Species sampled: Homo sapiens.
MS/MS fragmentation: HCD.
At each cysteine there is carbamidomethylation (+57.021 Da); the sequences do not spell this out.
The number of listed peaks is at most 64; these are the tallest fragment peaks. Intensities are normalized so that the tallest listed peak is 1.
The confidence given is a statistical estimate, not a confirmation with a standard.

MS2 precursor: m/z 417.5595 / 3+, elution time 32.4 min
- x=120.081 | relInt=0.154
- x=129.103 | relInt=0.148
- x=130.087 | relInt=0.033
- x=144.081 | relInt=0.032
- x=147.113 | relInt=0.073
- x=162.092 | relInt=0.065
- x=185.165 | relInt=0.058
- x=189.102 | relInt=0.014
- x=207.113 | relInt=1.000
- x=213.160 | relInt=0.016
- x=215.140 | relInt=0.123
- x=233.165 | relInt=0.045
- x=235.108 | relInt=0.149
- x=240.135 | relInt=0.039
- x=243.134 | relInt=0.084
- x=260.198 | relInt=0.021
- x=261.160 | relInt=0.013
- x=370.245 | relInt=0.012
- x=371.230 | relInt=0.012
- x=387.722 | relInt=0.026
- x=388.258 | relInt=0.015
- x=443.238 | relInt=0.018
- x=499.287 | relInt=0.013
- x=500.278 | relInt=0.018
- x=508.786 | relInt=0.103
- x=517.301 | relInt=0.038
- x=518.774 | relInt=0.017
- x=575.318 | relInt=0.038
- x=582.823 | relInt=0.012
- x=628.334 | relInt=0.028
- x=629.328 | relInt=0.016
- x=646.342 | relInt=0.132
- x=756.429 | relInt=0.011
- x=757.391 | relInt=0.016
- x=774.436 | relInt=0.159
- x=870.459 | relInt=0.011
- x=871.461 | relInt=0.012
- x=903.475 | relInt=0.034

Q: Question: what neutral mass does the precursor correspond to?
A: 1249.657 Da, found by subtracting 1.00728 from the m/z and multiplying the difference by 3.

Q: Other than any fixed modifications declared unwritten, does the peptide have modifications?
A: None.

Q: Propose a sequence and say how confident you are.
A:
* SFLEKEEQLK - very high

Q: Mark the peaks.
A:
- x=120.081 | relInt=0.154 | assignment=Imm-F
- x=129.103 | relInt=0.148 | assignment=y1-18
- x=130.087 | relInt=0.033 | assignment=y1-17
- x=144.081 | relInt=0.032 | assignment=none
- x=147.113 | relInt=0.073 | assignment=y1
- x=162.092 | relInt=0.065 | assignment=none
- x=185.165 | relInt=0.058 | assignment=none
- x=189.102 | relInt=0.014 | assignment=none
- x=207.113 | relInt=1.000 | assignment=a2
- x=213.160 | relInt=0.016 | assignment=none
- x=215.140 | relInt=0.123 | assignment=int(LE-28)
- x=233.165 | relInt=0.045 | assignment=int(FL-28)
- x=235.108 | relInt=0.149 | assignment=b2
- x=240.135 | relInt=0.039 | assignment=none
- x=243.134 | relInt=0.084 | assignment=int(LE)
- x=260.198 | relInt=0.021 | assignment=y2
- x=261.160 | relInt=0.013 | assignment=int(FL)
- x=370.245 | relInt=0.012 | assignment=y3-18
- x=371.230 | relInt=0.012 | assignment=y3-17
- x=387.722 | relInt=0.026 | assignment=y6^2+
- x=388.258 | relInt=0.015 | assignment=y3
- x=443.238 | relInt=0.018 | assignment=y7-18^2+
- x=499.287 | relInt=0.013 | assignment=y4-18
- x=500.278 | relInt=0.018 | assignment=y4-17
- x=508.786 | relInt=0.103 | assignment=y8^2+
- x=517.301 | relInt=0.038 | assignment=y4
- x=518.774 | relInt=0.017 | assignment=none
- x=575.318 | relInt=0.038 | assignment=none
- x=582.823 | relInt=0.012 | assignment=none
- x=628.334 | relInt=0.028 | assignment=y5-18
- x=629.328 | relInt=0.016 | assignment=none
- x=646.342 | relInt=0.132 | assignment=y5
- x=756.429 | relInt=0.011 | assignment=y6-18
- x=757.391 | relInt=0.016 | assignment=none
- x=774.436 | relInt=0.159 | assignment=y6
- x=870.459 | relInt=0.011 | assignment=none
- x=871.461 | relInt=0.012 | assignment=none
- x=903.475 | relInt=0.034 | assignment=y7